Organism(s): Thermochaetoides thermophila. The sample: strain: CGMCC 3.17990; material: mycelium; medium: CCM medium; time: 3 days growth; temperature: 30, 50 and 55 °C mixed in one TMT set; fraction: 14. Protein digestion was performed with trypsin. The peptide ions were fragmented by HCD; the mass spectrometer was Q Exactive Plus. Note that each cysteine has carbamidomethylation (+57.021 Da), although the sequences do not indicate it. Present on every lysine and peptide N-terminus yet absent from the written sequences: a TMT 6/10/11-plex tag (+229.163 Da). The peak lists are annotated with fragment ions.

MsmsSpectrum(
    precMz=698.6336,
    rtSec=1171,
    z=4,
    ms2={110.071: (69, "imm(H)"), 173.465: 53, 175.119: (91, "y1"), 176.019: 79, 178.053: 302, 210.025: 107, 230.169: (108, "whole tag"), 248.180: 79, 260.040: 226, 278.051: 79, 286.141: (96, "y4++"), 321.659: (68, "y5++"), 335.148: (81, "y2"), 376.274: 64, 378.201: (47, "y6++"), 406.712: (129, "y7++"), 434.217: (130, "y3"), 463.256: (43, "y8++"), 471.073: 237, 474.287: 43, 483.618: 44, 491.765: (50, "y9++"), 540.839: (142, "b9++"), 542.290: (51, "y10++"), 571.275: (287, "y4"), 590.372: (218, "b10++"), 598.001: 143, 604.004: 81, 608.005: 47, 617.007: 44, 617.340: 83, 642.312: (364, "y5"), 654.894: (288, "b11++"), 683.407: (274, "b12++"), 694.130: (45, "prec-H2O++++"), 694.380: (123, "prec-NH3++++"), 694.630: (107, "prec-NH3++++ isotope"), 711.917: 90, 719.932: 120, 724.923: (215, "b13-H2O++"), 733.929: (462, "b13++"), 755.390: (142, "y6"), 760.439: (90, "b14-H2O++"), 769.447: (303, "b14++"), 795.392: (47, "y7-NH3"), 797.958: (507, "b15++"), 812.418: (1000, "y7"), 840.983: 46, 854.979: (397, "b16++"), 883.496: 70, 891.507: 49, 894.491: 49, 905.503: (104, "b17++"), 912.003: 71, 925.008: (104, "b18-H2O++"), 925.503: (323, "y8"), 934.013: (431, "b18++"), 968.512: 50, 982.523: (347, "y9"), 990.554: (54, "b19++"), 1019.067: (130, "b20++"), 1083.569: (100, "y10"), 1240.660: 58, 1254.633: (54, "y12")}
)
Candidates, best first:
1. GLLRPGGTVVEGTAGNTGIGLAHVCR, confident
Calculated monoisotopic mass: 2790.5126 Da
Backbone bonds with an ion: 17 of 25
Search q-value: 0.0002
Observed mass: 2790.505 Da
Order taken from the database: G1-V9